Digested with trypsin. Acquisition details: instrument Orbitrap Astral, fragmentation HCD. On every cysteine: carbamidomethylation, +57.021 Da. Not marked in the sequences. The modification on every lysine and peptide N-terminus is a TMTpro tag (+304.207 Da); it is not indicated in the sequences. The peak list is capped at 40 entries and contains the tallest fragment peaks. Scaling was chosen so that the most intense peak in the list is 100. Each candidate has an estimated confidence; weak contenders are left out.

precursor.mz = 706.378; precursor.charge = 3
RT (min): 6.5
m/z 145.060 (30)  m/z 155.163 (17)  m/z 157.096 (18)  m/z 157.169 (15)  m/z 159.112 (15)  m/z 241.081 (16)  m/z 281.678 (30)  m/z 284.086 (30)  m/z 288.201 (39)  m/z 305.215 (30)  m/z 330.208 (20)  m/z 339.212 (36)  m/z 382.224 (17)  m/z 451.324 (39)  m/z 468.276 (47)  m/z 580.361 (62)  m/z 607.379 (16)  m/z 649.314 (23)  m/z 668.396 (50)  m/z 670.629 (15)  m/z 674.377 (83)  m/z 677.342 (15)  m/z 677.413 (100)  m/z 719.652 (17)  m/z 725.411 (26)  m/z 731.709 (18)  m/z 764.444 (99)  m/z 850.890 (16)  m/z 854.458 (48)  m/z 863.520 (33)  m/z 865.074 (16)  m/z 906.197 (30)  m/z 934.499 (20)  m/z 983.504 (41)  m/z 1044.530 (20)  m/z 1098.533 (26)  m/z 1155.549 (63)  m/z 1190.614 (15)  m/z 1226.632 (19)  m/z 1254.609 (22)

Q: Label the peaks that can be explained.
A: 451.324 is y1 +K, 580.361 is y2 +E, 677.413 is y3 +P, 339.212 is y3 2+, 764.444 is y4 +S, 863.520 is y5 +V, 468.276 is b1 +Y, 668.396 is b3 +LS, 725.411 is b4 +G, 854.458 is b5 +E, 983.504 is b6 +E, 1098.533 is b7 +N[+0.9840], 1155.549 is b8 +G, 1254.609 is b9 +V, 281.678 is y2-H2O 2+, 330.208 is y3-H2O 2+, 145.060 is internal SG, 157.096 is internal GV, 305.215 is whole tag

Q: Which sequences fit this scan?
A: YLSGEEN[+0.9840]GVVSPEK
Confidence in the match: 0.99
Runners-up: n/a

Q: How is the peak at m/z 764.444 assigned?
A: The peak at m/z 764.444 is the ion y4, which here means the last 4 residues (SPEK), charge 1+.